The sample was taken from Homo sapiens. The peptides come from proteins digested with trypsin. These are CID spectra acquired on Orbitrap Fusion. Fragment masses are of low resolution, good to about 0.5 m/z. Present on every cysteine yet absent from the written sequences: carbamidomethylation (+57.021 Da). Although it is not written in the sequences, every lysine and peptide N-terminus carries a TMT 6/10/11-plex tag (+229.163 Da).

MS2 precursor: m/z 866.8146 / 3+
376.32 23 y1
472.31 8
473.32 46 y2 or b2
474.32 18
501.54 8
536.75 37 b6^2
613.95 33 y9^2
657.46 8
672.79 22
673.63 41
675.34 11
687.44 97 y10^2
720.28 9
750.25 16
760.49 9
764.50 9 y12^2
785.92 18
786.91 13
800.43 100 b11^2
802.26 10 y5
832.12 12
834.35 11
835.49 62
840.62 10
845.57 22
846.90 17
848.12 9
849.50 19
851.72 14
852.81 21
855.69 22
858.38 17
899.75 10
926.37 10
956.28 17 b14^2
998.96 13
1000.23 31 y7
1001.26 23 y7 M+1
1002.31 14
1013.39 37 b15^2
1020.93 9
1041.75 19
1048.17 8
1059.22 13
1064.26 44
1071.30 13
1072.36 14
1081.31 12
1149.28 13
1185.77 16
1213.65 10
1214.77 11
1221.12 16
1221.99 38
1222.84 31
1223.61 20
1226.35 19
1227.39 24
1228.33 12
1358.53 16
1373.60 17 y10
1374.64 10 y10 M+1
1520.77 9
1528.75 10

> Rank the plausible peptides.
GWSGPKPGFPEPTNNTPK (confidence 99%)

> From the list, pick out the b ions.
b6, b11, b14 and b15.

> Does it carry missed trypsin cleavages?
None present.

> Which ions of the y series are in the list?
y1, y5, y7, y9, y10 and y12.